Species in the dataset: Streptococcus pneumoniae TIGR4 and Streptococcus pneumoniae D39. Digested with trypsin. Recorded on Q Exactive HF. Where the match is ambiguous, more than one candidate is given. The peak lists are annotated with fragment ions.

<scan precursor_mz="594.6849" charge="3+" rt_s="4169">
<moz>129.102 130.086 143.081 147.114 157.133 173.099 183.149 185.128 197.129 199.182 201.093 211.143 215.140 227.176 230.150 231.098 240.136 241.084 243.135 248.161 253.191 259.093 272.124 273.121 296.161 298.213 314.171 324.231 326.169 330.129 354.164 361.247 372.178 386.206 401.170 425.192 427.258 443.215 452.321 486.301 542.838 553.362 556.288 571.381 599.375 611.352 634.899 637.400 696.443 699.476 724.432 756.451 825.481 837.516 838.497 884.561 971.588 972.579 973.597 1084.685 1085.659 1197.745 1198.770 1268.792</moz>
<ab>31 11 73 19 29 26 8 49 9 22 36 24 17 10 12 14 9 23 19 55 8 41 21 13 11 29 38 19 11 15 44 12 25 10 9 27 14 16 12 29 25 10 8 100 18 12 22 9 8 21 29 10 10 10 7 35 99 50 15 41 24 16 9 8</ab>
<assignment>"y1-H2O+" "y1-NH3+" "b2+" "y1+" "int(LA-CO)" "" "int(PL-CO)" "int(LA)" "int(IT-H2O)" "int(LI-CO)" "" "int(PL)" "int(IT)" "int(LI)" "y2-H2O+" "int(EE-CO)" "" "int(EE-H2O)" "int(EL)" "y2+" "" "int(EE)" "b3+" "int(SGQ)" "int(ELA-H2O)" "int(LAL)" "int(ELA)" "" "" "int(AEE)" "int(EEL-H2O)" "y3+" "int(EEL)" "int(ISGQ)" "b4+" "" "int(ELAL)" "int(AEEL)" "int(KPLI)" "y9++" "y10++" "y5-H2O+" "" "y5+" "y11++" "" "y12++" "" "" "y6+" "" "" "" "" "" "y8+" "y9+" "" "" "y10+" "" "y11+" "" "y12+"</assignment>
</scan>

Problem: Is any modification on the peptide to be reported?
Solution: No modification to report.

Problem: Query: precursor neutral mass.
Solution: The calculation (m/z − 1.00728) × 3 returns 1781.033 Da.

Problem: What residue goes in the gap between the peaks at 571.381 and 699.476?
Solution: Gap of 128.095 observed, consistent with residue mass 128.095 for lysine (K).

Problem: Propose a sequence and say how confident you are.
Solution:
- AAEELALISGQKPLITK	near certain, 99%

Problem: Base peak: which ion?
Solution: m/z 571.381 is due to y5+, that is, the last 5 residues (PLITK), charge 1+.

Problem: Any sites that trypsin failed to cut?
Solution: No missed sites.

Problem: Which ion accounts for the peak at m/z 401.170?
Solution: m/z 401.170, ion b4+, the first 4 residues (AAEE), charge 1+.

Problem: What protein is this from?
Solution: Large ribosomal subunit protein uL5 (rplE, Q04MM4, Streptococcus pneumoniae), residues 54 to 70.